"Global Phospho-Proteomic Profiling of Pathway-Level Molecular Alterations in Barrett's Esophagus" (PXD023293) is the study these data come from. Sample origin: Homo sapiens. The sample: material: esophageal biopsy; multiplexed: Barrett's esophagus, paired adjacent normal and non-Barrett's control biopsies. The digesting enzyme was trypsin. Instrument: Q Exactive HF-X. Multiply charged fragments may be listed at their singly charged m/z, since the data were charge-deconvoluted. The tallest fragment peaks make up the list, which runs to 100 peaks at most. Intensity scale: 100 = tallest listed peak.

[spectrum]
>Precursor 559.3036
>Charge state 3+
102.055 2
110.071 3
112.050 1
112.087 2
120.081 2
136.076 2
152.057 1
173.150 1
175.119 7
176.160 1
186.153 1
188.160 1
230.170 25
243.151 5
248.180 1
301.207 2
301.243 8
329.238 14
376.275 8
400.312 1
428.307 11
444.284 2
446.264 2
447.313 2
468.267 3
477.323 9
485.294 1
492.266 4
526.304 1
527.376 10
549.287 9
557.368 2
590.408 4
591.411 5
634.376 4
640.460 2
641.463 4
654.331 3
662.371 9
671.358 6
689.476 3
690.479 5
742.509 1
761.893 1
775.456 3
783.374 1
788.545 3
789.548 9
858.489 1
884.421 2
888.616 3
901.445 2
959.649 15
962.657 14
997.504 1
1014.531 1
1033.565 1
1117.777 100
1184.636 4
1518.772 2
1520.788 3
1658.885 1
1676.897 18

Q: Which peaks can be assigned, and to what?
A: 230.170 [whole tag]; 662.371 [b4]; 549.287 [b3]; 175.119 [y1]; 671.358 [y6]; 243.151 [y4++]; 634.376 [a4]; 1184.636 [y11]; 492.266 [b2]; 775.456 [b5]; 654.331 [y6-NH3]; 468.267 [y4-NH3]; 884.421 [y8-NH3]; 112.087 [imm R-NH3]; 120.081 [imm F]; 102.055 [imm E]; 901.445 [y8]; 783.374 [y7-NH3]; 1014.531 [y9]; 858.489 [b6-H2O]; 485.294 [y4]; 997.504 [y9-NH3]

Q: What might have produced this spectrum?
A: (tmt)-FDGILTEGEGPRR
ID confidence: 99%
Other contenders: none